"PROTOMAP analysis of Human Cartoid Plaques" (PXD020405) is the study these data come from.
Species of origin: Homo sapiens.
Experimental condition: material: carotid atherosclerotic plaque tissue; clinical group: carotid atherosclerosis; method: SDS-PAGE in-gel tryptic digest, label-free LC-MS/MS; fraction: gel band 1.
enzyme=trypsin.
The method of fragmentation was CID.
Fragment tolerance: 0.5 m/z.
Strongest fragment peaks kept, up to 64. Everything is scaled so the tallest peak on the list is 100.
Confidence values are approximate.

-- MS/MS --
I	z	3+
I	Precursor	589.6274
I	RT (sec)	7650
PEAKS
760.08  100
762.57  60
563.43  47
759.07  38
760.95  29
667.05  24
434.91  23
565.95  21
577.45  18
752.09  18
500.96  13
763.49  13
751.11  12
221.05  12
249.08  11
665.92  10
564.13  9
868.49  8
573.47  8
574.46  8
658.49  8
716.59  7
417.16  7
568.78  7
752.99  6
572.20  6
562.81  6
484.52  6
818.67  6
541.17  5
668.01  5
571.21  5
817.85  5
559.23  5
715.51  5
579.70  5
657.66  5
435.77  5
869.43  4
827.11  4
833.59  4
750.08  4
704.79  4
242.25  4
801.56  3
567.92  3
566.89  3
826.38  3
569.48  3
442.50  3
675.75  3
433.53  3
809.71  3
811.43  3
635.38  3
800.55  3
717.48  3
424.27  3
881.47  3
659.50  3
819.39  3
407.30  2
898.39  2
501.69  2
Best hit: TFSVW(+15.99)YVPEVTGTHK
Conf.: 0.70
Alternative assignments: something else - 0.30
Labelled peaks: 221.05 is a2; 249.08 is b2; 417.16 is b4-H2O; 434.91 is y8^2; 563.43 is b9^2; 565.95 is y10^2; 667.05 is y11^2; 751.11 is y13-H2O^2; 760.08 is y13^2; 868.49 is y8; 869.43 is y8 13C